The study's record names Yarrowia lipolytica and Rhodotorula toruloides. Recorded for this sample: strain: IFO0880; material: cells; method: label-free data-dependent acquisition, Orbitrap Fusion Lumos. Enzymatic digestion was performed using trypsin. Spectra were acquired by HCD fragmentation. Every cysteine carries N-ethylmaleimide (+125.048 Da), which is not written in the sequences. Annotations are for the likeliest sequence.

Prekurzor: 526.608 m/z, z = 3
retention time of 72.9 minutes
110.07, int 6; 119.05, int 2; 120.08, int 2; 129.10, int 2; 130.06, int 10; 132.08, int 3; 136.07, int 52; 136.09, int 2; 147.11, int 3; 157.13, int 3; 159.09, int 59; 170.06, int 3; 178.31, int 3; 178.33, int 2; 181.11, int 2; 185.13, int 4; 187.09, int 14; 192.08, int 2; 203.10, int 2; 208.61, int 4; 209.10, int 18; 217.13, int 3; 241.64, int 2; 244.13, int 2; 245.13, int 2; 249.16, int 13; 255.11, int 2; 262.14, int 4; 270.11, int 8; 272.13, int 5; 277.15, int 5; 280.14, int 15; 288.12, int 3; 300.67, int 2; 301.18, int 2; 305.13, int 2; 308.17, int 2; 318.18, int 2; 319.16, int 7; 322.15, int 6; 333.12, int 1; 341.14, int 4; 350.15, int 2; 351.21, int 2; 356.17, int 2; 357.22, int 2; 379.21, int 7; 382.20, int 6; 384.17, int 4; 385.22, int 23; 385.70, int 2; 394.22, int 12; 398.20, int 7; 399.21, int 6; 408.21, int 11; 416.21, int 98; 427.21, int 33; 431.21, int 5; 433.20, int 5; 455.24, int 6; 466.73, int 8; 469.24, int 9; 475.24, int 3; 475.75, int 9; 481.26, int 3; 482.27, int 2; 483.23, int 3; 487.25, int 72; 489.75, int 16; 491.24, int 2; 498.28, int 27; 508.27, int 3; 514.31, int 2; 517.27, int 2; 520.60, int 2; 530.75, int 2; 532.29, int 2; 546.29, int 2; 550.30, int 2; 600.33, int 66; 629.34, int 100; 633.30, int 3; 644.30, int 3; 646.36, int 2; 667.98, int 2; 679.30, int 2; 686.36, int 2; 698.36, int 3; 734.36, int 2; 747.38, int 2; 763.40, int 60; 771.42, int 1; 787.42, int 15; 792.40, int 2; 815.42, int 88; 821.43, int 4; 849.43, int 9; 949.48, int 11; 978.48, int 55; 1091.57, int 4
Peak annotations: y1+ (147.11); y2+ (262.14); y3+ (319.16); y4+ (416.21); y4++ (208.61); y5+ (487.25); y5++ (244.13); y6+ (600.33); y6++ (300.67); y7+ (763.40); y7++ (382.20); y8+ (949.48); y8++ (475.24); b2+ (272.13); b3+ (385.22); b4+ (482.27); b4++ (241.64); b5+ (629.34); b6+ (815.42); b6++ (408.21); b7+ (978.48); b7++ (489.75); b8+ (1091.57); b8++ (546.29); y1-H2O+ (129.10); y4-H2O+ (398.20); y5-H2O+ (469.24); y8-NH3++ (466.73); b2-NH3+ (255.11); a3+ (357.22); a6+ (787.42); parent-H2O+++ (520.60); internal IA-CO (157.13); internal IA (185.13); internal PF-CO (217.13); internal PF (245.13); internal YI-CO (249.16); internal PGD (270.11); internal YI (277.15); internal WY-CO (322.15); internal APGD (341.14); internal WY (350.15); internal PFW (431.21); internal RIPF (514.31); imm F (120.08); imm Y (136.07); imm W (159.09)
Assignment: DRIPFWYIAPGDK, probability 99%
Mods: none
Chemical formula: C76H108N18O19
Theoretical neutral mass: 1576.8038 Da
Share of listed intensity explained: 76%
Backbone bonds with an ion: 11 of 12
Observed mass: 1576.802 Da
Order taken from the database: D1-R2